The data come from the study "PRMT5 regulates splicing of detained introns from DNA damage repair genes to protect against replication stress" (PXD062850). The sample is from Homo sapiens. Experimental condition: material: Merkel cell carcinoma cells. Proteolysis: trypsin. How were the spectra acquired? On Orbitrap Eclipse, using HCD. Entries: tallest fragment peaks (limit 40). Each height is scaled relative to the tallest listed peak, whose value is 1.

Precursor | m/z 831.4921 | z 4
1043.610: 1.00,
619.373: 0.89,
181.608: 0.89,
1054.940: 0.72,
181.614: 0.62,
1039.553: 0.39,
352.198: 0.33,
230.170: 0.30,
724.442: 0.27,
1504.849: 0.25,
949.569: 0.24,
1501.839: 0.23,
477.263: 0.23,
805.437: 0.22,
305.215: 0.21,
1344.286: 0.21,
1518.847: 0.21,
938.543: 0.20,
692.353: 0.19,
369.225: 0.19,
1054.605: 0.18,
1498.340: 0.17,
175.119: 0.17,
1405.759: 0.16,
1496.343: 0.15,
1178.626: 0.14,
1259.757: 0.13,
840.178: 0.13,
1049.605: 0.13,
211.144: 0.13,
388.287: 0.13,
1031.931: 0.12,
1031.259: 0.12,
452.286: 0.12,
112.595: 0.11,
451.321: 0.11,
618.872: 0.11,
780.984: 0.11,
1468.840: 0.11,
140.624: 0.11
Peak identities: y19^2+ at 1043.610, b6^2+ at 619.373, y10 at 1039.553, y3-NH3 at 352.198, b8^2+ at 724.442, y23^3+ at 949.569, b2 at 477.263, b5 at 805.437, cleaved tag at 305.215, y14-NH3 at 1518.847, y17^2+ at 938.543, b4 at 692.353, y3 at 369.225, y1 at 175.119, y13-NH3 at 1405.759, y11-NH3 at 1178.626, y20^2+ at 1259.757, y20^3+ at 840.178, int. PI at 211.144, int. PILQ at 452.286, b9^2+ at 780.984
Match: (+304.21)-GDTNIK(+304.21)PILQVINIRPITTGNSPPR
Confidence: probable
PTMs: a TMTpro tag on the N-terminus and a TMTpro tag on K6
Elemental formula: C135[13C]14H254N38[15N]4O42
Monoisotopic mass: 3321.9382 Da
Intensity explained: 54%
Protein: Replication protein A 70 kDa DNA-binding subunit (RPA1, P27694)
Organism: Homo sapiens
Observed mass: 3321.939 Da
Order not fixed by the main ion series: G1-D2, T3-N4, P7-I8, Q10-R15, P16-S22